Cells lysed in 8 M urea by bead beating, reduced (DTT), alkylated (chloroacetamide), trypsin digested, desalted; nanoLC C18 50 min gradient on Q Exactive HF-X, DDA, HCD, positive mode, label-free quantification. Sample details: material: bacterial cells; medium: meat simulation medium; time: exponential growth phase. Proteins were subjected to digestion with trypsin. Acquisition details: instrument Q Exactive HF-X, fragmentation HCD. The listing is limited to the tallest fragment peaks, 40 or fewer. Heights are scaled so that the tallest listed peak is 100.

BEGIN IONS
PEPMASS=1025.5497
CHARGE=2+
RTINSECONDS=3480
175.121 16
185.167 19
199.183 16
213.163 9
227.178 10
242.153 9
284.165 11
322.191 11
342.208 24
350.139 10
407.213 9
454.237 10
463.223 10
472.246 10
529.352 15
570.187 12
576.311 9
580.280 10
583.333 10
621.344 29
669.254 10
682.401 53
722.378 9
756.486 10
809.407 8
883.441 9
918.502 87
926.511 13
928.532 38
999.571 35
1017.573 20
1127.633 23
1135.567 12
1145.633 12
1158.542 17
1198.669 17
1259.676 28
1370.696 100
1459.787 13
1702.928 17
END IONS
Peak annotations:
* 175.121 = y1 +R
* 407.213 = y3 +MT
* 722.378 = y6 +AMI
* 918.502 = y8 +PV
* 1017.573 = y9 +V
* 1145.633 = y10 +Q
* 1259.676 = y11 +N
* 1459.787 = y13 +SL
* 999.571 = y9-H2O
* 284.165 = b3-H2O
* 472.246 = b5-H2O
Best candidate: STISTTSLNQVPVAMIMTR
Match confidence: 90%
Chemical formula: C86H152N24O29S2
Mass error: +12.2 ppm
Bonds covered: 8 of 18
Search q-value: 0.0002
Source protein: Transcriptional repressor CcpN (CKN69_09700, A0A2R8A0N5)
Residues: 128-146
Species: Carnobacterium divergens
Order taken from the database: S1-T6, S7-L8, P12-V13, A14-I16, M17-T18